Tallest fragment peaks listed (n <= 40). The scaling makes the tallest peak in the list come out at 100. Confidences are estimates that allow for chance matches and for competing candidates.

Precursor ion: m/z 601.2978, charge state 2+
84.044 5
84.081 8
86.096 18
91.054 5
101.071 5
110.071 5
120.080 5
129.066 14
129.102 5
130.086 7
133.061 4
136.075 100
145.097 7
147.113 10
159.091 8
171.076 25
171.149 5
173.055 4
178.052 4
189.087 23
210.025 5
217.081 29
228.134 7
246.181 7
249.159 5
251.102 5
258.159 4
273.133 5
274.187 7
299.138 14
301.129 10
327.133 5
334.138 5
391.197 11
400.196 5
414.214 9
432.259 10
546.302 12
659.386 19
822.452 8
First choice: TDYYINWVK
Probability correct: 99%
Calculated monoisotopic mass: 1200.5815 Da | Error: -0.4 ppm | Cleavages seen: 7 of 8 | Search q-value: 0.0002 | Precursor neutral mass: 1200.581 Da | Specificity: one end was not made by the enzyme
Ion assignments:
- 136.075: imm. Y
- 217.081: b2
- 189.087: a2
- 659.386: y5
- 86.096: imm. L/I
- 299.138: int(YY-CO)
- 546.302: y4
- 391.197: int(YIN)
- 432.259: y3
- 147.113: y1
- 301.129: int(NW)
- 414.214: int(INW)
- 159.091: imm. W
- 822.452: y6
- 84.081: imm. K-NH3
- 246.181: y2
- 228.134: int(IN)
- 130.086: y1-NH3
- 327.133: int(YY)
- 400.196: int(NWV)
- 129.102: y1-H2O
- 273.133: int(NW-CO)

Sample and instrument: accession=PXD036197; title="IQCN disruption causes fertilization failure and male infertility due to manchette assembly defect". This sample is of Mus musculus origin. Recorded for this sample: strain: C57BL/6J; material: testis; time: 8 weeks of age; extract: calmodulin immunoprecipitation eluate. Protease: trypsin. Instrument used: Q Exactive HF. Where isotope peaks gave a fragment's charge, it was converted to its singly charged m/z.